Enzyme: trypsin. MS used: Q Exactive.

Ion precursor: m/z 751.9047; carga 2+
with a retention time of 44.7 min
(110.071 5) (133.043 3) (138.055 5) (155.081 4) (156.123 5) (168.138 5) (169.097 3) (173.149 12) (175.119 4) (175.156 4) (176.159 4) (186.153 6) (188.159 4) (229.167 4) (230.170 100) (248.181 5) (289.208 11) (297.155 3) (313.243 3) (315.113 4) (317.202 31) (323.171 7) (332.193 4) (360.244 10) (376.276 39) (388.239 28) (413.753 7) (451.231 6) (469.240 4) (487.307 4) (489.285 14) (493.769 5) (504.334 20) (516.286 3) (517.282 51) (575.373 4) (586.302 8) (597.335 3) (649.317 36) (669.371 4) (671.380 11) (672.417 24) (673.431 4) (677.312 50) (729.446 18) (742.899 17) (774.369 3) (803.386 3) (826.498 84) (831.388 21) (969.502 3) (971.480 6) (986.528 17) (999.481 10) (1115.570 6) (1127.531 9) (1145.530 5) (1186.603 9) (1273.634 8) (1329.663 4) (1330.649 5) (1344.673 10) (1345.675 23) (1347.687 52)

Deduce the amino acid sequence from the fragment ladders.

Precursor m/z 751.9047 at 2+ works out to 1501.795 Da neutral mass.

With water plus a proton (19.018) as the starting point, the y ladder from the C-terminus reads:
y1 376.276: +357.258 = K(+229.16)
y2 504.334: +128.058 = Q
y3 575.373: +71.039 = A
y4 672.417: +97.044 = P
y5 729.446: +57.029 = G
y6 826.498: +97.052 = P
y7 986.528: +160.030 = C(+57.02)
y8 1115.570: +129.042 = E
y9 1186.603: +71.033 = A
Final y -> MH+: 316.20 = S with the terminal +229.16

The b series goes from the N-terminus, and its starting value is a proton (1.007):
b1 317.202: +316.195 = S with the terminal +229.16
b2 388.239: +71.037 = A
b3 517.282: +129.043 = E
b4 677.312: +160.030 = C(+57.02)
b5 774.369: +97.057 = P
b6 831.388: +57.019 = G
b8 999.481: +168.093 = perhaps A + P (order unknown)
b9 1127.531: +128.050 = Q
From: last b ion; to: whole peptide (MH+ - H2O); difference: 357.26 = K(+229.16)

Record: peptide [+229.1629]-SAEC[+57.0215]PGPAQK[+229.1629], matched; mass 1501.796 Da, calculated.

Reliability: 99%
Fragment annotation:
133.04: immonium C(cam)
155.08: int PG
169.10: int PA
230.17: tag ion
289.21: a1
297.16: int PAQ
315.11: int C[+57.0215]PG
317.20: b1
323.17: int PGPA
360.24: a2
376.28: y1
388.24: b2
413.75: y6^2
451.23: int PGPAQ
487.31: y2-NH3
489.29: a3
493.77: y7^2
504.33: y2
517.28: b3
575.37: y3
649.32: a4
672.42: y4
677.31: b4
729.45: y5
742.90: precursor-H2O^2
774.37: b5
803.39: a6
826.50: y6
831.39: b6
969.50: y7-NH3
971.48: a8
986.53: y7
999.48: b8
1115.57: y8
1127.53: b9
1186.60: y9